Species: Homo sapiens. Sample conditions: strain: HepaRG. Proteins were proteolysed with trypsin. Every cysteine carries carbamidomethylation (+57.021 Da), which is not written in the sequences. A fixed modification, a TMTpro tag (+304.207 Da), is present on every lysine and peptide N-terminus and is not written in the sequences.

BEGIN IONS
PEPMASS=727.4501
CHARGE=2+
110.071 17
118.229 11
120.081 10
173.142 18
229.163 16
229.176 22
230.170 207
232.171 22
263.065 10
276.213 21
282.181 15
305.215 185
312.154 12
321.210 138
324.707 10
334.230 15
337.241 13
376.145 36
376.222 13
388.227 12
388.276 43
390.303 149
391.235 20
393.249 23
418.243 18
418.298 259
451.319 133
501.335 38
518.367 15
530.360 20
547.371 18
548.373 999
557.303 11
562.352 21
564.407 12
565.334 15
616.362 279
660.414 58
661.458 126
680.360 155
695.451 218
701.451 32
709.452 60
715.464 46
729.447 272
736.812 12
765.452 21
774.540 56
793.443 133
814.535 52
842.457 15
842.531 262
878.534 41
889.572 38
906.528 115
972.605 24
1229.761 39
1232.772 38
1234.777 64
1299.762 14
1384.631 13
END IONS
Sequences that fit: {"IM[+15.9949]DLLPK": "probable, 85%", "LM[+15.9949]DLLPK": "unlikely, 15%"}
I/L variants: identical fragment masses.
Monoisotopic mass: 1452.8871 Da | Error: -1.0 ppm | Explained intensity: 74% | Bonds covered: 6 of 6
Fragment matches (top candidate): 451.319 -> y1, 548.373 -> y2, 661.458 -> y3, 774.540 -> y4, 889.572 -> y5, 418.298 -> b1, 565.334 -> b2, 680.360 -> b3, 793.443 -> b4, 906.528 -> b5, 530.360 -> y2-H2O, 972.605 -> y6-CH4SO, 501.335 -> b2-CH4SO, 616.362 -> b3-CH4SO, 729.447 -> b4-CH4SO, 842.531 -> b5-CH4SO, 390.303 -> a1, 765.452 -> a4, 878.534 -> a5, 695.451 -> precursor-CH4SO^2, 305.215 -> cleaved tag